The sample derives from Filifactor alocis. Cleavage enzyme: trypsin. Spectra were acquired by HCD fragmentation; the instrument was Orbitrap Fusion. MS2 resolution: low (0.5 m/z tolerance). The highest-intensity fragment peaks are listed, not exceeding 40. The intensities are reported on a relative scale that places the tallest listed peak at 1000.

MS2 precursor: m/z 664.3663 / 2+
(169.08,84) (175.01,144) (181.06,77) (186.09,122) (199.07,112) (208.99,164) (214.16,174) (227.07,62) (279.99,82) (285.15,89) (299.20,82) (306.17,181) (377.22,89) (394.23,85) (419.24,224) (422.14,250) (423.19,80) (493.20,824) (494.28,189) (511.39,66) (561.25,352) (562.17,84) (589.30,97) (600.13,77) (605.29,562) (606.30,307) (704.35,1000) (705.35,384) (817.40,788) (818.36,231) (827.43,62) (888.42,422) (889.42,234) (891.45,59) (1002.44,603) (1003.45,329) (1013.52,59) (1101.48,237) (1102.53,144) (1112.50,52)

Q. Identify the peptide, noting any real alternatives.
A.
* EPVNAIVWLMR	99%

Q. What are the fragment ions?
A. 704.35 -> y5 | 493.20 -> b5-H2O | 817.40 -> y6 | 1002.44 -> y8 | 605.29 -> y4 | 888.42 -> y7 | 705.35 -> y5 M+1 | 1003.45 -> y8 M+1 | 422.14 -> b4-H2O | 1101.48 -> y9 | 889.42 -> y7 M+1 | 818.36 -> y6 M+1 | 419.24 -> y3 | 494.28 -> b5-H2O M+1 | 306.17 -> y2 | 208.99 -> b2-H2O | 175.01 -> y1 | 1102.53 -> y9 M+1 | 199.07 -> a2 | 600.13 -> y10 2+ | 227.07 -> b2 | 891.45 -> b8-H2O

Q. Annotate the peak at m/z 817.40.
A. Ion: y6. m/z: 817.40. Corresponds to the last 6 residues (IVWLMR), charge 1+.